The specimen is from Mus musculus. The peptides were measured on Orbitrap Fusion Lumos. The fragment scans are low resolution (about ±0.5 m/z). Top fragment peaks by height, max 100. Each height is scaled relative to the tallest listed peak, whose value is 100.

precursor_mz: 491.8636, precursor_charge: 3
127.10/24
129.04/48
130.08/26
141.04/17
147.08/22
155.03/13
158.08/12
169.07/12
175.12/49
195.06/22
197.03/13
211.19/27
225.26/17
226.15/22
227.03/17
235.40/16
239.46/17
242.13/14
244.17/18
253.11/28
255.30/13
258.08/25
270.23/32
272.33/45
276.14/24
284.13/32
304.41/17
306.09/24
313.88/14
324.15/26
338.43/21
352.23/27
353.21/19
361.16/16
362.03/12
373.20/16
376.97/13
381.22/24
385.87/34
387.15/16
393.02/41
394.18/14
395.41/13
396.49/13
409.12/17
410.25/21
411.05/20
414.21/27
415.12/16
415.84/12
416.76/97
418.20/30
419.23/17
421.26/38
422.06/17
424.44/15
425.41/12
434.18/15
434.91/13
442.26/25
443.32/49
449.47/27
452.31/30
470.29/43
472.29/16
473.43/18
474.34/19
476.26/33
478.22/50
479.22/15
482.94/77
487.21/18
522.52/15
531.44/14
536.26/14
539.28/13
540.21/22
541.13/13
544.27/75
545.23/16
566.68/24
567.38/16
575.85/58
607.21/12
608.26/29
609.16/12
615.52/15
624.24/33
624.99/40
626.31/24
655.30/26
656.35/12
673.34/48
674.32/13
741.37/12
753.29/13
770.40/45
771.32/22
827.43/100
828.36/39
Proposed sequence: GAPADHGPEGS(+79.97)GGER
ID confidence: 99%
Could also be: none
Precursor error: +0.6 ppm
Explained intensity: 26%
Protein: Translocation protein SEC62 (Sec62, Q8BU14)
Taxon: Mus musculus
Neutral mass: 1472.569 Da
Interpreted peaks:
* 175.12 = y1
* 361.16 = y3
* 418.20 = y4
* 434.91 = y8²⁺
* 624.99 = y12²⁺
* 673.34 = y13²⁺
* 129.04 = b2
* 226.15 = b3
* 352.23 = b8²⁺
* 416.76 = b9²⁺
* 487.21 = y5-H3PO4
* 544.27 = y6-H3PO4
* 482.94 = y10-H3PO4²⁺
* 575.85 = y12-H3PO4²⁺
* 385.87 = y8-H3PO4²⁺ or y7²⁺
* 545.23 = y6-H3PO4+i